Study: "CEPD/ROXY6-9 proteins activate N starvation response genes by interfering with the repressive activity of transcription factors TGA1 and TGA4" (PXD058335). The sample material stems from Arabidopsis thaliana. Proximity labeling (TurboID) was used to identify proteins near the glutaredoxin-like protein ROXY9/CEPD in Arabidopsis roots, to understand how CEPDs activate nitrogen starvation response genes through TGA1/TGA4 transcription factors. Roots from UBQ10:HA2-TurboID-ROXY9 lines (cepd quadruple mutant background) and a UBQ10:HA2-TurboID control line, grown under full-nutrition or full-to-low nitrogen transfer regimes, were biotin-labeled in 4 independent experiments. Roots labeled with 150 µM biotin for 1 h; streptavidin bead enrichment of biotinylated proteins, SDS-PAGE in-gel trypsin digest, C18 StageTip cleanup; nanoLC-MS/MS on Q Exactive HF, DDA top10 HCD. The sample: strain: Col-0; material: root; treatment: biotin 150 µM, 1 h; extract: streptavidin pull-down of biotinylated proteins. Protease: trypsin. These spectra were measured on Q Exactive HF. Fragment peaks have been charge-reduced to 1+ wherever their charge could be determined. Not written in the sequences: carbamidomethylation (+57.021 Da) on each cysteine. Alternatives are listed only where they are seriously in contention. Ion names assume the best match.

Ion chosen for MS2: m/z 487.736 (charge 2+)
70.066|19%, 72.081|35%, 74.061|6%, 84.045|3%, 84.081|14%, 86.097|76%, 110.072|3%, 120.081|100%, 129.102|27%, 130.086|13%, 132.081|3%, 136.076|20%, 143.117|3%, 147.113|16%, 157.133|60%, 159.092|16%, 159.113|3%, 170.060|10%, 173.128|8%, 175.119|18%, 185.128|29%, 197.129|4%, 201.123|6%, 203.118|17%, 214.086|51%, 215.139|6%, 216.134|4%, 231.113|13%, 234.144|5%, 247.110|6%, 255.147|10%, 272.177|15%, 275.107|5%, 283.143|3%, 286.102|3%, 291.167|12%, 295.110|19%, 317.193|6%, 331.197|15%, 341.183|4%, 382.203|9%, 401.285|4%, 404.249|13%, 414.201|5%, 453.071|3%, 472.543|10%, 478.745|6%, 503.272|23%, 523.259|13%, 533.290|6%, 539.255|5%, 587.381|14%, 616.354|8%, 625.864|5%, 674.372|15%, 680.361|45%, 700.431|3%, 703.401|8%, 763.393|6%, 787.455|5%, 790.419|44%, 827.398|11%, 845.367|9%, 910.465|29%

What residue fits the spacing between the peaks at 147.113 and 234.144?
Here the gap is 87.031, a match for serine (S) with its residue mass of 87.032.

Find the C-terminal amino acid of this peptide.
Residue: lysine (K).

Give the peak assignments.
147.113: y1, 234.144: y2, 291.167: y3, 404.249: y4, 533.290: y5, 680.361: y6, 827.398: y7, 414.201: y7^2, 295.110: b2, 129.102: y1-H2O, 130.086: y1-NH3, 216.134: y2-H2O, 763.393: y7-CH4SO, 382.203: y7-CH4SO^2, 231.113: b2-CH4SO, 84.045: imm. E-H2O, 84.081: imm. K-NH3, 86.097: imm. L/I, 120.081: imm. F

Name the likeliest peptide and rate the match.
FM[+15.9949]FELGSK [99%]

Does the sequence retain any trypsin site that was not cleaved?
There are none.

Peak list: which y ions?
y1, y2, y3, y4, y5, y6 and y7.

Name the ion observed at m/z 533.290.
m/z: 533.290 | Ion: y5 | Description: the last 5 residues (ELGSK), charge 1+